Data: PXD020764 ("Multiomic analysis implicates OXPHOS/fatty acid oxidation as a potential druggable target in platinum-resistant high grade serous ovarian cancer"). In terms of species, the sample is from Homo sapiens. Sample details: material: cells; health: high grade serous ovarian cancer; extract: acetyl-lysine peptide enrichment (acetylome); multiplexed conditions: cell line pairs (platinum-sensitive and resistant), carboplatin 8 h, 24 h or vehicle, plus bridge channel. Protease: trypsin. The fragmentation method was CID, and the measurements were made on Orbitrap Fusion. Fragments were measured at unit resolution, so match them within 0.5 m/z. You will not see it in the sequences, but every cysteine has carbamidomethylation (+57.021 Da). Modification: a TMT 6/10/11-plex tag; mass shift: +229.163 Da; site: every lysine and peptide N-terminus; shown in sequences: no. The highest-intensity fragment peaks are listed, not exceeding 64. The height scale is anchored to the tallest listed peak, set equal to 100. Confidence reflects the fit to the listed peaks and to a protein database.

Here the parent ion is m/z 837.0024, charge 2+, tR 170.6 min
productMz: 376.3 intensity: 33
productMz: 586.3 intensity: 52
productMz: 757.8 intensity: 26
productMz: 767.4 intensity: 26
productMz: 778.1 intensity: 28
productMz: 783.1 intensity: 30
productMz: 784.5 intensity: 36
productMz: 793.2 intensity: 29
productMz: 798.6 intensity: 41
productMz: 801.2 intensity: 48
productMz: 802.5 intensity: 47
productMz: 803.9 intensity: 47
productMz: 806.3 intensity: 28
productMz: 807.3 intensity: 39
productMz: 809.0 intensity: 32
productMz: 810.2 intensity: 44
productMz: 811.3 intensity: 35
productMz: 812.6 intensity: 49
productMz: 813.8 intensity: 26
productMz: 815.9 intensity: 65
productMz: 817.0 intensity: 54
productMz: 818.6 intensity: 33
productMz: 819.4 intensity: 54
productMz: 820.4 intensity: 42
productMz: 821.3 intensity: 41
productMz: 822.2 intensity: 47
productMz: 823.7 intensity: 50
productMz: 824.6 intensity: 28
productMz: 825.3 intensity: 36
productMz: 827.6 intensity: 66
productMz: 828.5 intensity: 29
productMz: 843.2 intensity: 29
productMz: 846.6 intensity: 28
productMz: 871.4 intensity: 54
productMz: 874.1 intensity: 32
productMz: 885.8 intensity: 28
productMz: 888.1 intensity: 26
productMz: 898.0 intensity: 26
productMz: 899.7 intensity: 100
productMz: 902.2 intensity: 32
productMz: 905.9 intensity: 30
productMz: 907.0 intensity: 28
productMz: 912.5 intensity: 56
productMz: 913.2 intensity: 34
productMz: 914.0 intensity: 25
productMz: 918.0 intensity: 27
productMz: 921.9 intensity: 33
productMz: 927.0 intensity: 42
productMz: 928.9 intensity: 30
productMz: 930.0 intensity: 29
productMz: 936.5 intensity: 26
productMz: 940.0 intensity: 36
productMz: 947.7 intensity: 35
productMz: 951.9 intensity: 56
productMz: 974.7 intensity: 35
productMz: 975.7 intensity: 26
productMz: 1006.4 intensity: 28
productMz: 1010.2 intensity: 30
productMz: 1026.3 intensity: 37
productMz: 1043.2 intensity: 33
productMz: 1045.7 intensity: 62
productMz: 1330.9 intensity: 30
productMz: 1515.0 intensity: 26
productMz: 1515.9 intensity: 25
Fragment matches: 846.6 y7 | 1330.9 y11 | 827.6 b5 | 974.7 b6 +F | 1045.7 b7 +A | 828.5 b5 isotope
Best match: LQNLEFALNLLR (confidence 90%)
Chemical formula: C74[13C]4H130N19[15N]O20 | Precursor mass error: +1.7 ppm | Explained intensity: 10% | Bonds covered: 4 of 11 | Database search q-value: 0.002 | Species: Homo sapiens | Precursor neutral mass: 1671.990 Da | Order taken from the database: Q2-E5, L8-R12